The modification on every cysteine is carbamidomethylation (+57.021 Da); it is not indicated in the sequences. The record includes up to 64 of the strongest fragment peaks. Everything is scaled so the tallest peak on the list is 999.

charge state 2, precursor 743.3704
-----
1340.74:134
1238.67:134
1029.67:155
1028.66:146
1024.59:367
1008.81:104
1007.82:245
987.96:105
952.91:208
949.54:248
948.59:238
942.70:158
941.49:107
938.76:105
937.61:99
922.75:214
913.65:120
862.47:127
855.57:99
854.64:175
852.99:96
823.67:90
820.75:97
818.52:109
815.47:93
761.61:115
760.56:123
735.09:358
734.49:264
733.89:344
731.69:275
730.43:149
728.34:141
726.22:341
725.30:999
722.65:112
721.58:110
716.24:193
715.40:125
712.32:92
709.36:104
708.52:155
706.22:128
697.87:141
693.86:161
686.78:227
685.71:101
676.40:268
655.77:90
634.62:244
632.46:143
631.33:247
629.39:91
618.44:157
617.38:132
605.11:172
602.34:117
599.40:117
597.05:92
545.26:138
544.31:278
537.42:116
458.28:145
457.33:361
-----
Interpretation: IYFLSTESSPQGR selected as M+1
Probability: 0.55
Not ruled out: IYFLSTESSPQ[Deamidated]GR - 0.25
Observed mass: 1484.726 Da (M+1 peak)
Peaks accounted for, assuming the first:
- b(6), 725.30
- y(4), 457.33
- precursor-H2O 2+, 733.89
- b(6) 13C, 726.22
- y(5), 544.31
- y(6), 631.33
- y(9), 948.59
- b(7), 854.64
- y(11) 2+, 605.11
- b(9), 1028.66
- y(4) 13C, 458.28
- y(7), 760.56
- b(4), 537.42
- b(8), 941.49
- b(7) 13C, 855.57

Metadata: The sample originates from Mus musculus. Experimental condition: run type: fraction series; material: brain; extract: whole proteome, in-gel tryptic digest; fraction: 3. Protein cleavage by trypsin. These are CID spectra acquired on LTQ Orbitrap. Fragment m/z values are accurate only to about 0.5.